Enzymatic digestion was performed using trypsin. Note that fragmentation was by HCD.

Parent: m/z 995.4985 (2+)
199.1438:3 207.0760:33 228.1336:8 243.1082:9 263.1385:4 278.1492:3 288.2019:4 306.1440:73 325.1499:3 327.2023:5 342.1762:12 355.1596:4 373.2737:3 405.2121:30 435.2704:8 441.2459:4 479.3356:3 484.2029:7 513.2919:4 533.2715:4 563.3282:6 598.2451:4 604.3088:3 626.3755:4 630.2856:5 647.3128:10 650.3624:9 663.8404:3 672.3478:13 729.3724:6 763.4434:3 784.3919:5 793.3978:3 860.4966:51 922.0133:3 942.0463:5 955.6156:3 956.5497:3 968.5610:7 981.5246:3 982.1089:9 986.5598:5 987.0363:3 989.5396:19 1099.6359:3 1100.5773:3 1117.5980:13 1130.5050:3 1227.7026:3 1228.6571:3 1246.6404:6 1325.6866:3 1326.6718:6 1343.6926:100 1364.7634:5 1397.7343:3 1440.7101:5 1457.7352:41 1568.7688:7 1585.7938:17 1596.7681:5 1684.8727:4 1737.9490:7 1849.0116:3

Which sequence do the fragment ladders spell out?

The precursor ion at m/z 995.4985 carries charge 2+, so its neutral mass is 1988.982 Da.

y-ion ladder, read starting at the C-terminus, from H2O plus a proton (19.018):
y2 288.2019: +269.1841 = a gap that may be L/I + R (this step gives no order)
y3 435.2704: +147.0685 = F
y4 563.3282: +128.0578 = Q
y5 650.3624: +87.0342 = S
y6 763.4434: +113.0810 = L/I
y7 860.4966: +97.0532 = P
y8 989.5396: +129.0430 = E
y9 1117.5980: +128.0584 = Q
y10 1246.6404: +129.0424 = E
y11 1343.6926: +97.0522 = P
y12 1457.7352: +114.0426 = N
y13 1585.7938: +128.0586 = Q
y14 1684.8727: +99.0789 = V
Spacing between the final y ion and MH+: 305.12 = an open gap

b series, reading in from the N-terminus, initial value a proton (1.007):
b1 207.0760: +206.0687 = Y with the terminal +43.01
b2 306.1440: +99.0680 = V
b3 405.2121: +99.0681 = V
b4 533.2715: +128.0594 = Q
b5 647.3128: +114.0413 = N
b? 1130.5050: +483.1922 = an open gap

Partial sequence: (+43.01)-YVVQNPEQEPLSQF[gap 269.1841]. Any L could be I.

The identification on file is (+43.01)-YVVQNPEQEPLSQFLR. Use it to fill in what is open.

LR accounts for the 269.1841 gap (calc. 269.185).
Its calculated mass is 1988.996 Da, and the precursor gives 1988.982.

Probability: 99%
Ion assignments:
ion	m/z
int VV	199.1438
b_1	207.0760
int VQ	228.1336
int QN	243.1082
a_2	278.1492
y_2	288.2019
b_2	306.1440
int VVQ	327.2023
int VQN	342.1762
int PEQ	355.1596
b_3	405.2121
y_3	435.2704
int VVQN	441.2459
int PEQE	484.2029
b_4	533.2715
y_4	563.3282
b_5-NH3	630.2856
b_5	647.3128
y_5	650.3624
y_11-NH3(2+)	663.8404
y_11(2+)	672.3478
y_12(2+)	729.3724
y_6	763.4434
y_13-H2O(2+)	784.3919
y_13(2+)	793.3978
y_7	860.4966
y_8	989.5396
y_9-NH3	1100.5773
y_9	1117.5980
b_9	1130.5050
y_10	1246.6404
y_11-H2O	1325.6866
y_11-NH3	1326.6718
y_11	1343.6926
y_12-NH3	1440.7101
y_12	1457.7352
y_13-NH3	1568.7688
y_13	1585.7938
y_14	1684.8727